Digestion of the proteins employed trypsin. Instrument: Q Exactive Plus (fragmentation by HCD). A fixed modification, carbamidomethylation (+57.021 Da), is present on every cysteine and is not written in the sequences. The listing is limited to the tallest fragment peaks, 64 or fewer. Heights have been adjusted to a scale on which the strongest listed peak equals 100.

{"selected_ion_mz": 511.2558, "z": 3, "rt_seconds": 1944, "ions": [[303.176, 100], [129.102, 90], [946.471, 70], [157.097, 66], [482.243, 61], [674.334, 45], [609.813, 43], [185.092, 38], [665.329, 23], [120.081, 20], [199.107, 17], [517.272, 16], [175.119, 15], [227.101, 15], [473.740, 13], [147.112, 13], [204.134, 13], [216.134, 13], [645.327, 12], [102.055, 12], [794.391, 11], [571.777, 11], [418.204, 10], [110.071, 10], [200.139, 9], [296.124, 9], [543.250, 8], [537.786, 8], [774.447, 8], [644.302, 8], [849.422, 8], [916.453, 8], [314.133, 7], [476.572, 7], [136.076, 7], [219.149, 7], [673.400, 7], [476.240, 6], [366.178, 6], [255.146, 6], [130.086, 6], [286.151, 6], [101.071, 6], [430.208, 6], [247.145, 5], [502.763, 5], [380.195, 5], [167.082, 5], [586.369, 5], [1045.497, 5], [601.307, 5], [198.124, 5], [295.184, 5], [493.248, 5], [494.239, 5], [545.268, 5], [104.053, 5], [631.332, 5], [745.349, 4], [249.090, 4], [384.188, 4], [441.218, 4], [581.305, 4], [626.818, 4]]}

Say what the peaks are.
175.12 -> y1 +R, 303.18 -> y2 +Q, 418.20 -> y3 +D, 517.27 -> y4 +V, 645.33 -> y5 +Q, 849.42 -> y7 +GF, 946.47 -> y8 +P, 473.74 -> y8++, 537.79 -> y9++ +K, 581.31 -> y10++ +S, 609.81 -> y11++ +G, 674.33 -> y12++ +E, 482.24 -> y13+++ +P, 185.09 -> b2 +SP, 314.13 -> b3 +E, 286.15 -> y2-NH3, 167.08 -> b2-H2O, 296.12 -> b3-H2O, 665.33 -> b7-H2O, 157.10 -> a2, 198.12 -> int SK-H2O, 199.11 -> int PE-CO, 216.13 -> int SK, 227.10 -> int PE, 430.21 -> int PGFQ, 644.30 -> int PGFQVD, 101.07 -> imm. Q, 102.06 -> imm. E, 120.08 -> imm. F

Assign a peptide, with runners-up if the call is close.
SPEGSKPGFQVDQR (high)